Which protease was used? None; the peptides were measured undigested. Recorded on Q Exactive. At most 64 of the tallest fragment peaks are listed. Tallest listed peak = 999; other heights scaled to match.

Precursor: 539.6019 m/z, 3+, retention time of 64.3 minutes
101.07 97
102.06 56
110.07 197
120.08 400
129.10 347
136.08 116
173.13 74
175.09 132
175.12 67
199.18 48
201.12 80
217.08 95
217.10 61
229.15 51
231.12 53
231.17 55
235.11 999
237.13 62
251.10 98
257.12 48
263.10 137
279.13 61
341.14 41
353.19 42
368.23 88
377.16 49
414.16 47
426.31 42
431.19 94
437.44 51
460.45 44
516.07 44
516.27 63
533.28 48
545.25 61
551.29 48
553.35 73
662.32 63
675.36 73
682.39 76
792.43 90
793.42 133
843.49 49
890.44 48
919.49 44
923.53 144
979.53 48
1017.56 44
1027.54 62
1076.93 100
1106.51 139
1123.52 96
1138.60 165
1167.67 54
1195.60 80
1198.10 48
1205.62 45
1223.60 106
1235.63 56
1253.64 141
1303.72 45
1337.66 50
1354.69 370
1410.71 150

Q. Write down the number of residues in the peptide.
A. Peptide length = 14 residues.

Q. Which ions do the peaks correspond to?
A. 102.06 = Imm-E | 110.07 = Imm-H | 120.08 = Imm-F | 217.08 = int TD | 231.17 = y2 | 235.11 = a2 | 237.13 = int HV | 263.10 = b2 | 368.23 = y3 | 553.35 = y5 | 682.39 = y6 | 792.43 = y7-H2O | 793.42 = y7-NH3 | 923.53 = y8 | 1235.63 = y11-H2O | 1253.64 = y11 | 1337.66 = y12-NH3 | 1354.69 = y12

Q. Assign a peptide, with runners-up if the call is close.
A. DFTDSQLQEGKHVI, firm, 99%

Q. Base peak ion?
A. m/z 235.11 = a2; the first 2 residues (DF), charge 1+, minus CO.